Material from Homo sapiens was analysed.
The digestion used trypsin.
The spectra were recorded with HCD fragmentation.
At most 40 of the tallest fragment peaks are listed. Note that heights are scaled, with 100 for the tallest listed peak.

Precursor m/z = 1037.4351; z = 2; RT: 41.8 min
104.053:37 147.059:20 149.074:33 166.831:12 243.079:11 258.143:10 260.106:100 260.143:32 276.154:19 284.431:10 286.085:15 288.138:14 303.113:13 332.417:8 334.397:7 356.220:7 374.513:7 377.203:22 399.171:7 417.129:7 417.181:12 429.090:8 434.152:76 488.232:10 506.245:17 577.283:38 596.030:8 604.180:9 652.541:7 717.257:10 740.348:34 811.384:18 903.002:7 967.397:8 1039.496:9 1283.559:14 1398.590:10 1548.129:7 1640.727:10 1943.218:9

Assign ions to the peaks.
260.106 [int. QM] | 434.152 [b3] | 577.283 [y5] | 104.053 [imm M] | 740.348 [y6] | 377.203 [y3] | 147.059 [a1] | 276.154 [y2] | 811.384 [y7] | 506.245 [y4] | 286.085 [b2-NH3] | 1283.559 [y11] | 303.113 [b2] | 258.143 [y2-H2O] | 1640.727 [y14] | 488.232 [y4-H2O] | 1398.590 [y12] | 1039.496 [y9] | 417.129 [b3-NH3]

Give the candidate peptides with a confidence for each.
[Carbamyl]-MQMLEDEDDLAYAETEK (99%)